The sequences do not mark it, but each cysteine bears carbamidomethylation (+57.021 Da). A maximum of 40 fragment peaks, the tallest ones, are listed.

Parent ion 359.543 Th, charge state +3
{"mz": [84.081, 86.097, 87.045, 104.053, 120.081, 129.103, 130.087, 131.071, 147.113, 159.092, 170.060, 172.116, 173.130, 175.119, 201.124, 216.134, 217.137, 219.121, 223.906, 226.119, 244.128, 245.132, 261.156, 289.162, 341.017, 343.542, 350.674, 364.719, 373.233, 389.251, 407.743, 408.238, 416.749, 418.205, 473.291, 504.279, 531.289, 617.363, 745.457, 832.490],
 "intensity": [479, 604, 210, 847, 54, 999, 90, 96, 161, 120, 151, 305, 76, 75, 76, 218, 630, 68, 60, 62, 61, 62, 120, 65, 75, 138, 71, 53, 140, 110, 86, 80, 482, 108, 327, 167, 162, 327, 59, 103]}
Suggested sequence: MISKIDKNK
ID confidence: 99%
Intensity explained: 78%
Cleavages seen: 8 of 8
Source protein: Large ribosomal subunit protein uL18 (rplR, Q99S37)
Organism: Staphylococcus aureus
Residues the ladder does not order: none
Peaks accounted for: 147.113 [y1+], 261.156 [y2+], 389.251 [y3+], 504.279 [y4+], 617.363 [y5+], 745.457 [y6+], 373.233 [y6++], 832.490 [y7+], 416.749 [y7++], 473.291 [y8++], 245.132 [b2+], 129.103 [y1-H2O+], 130.087 [y1-NH3+], 244.128 [y2-NH3+], 364.719 [y6-NH3++], 407.743 [y7-H2O++], 408.238 [y7-NH3++], 217.137 [a2+], 173.130 [internal-IS-CO], 201.124 [internal-IS], 216.134 [internal-SK], 84.081 [imm. K-NH3], 86.097 [imm. L/I], 104.053 [imm. M]

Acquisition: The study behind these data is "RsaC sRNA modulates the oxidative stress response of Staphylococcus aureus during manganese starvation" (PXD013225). The material is from Staphylococcus aureus. Recorded for this sample: material: cytoplasmic proteins; method: label-free nanoLC-MS/MS. The protein sample was treated with trypsin for digestion.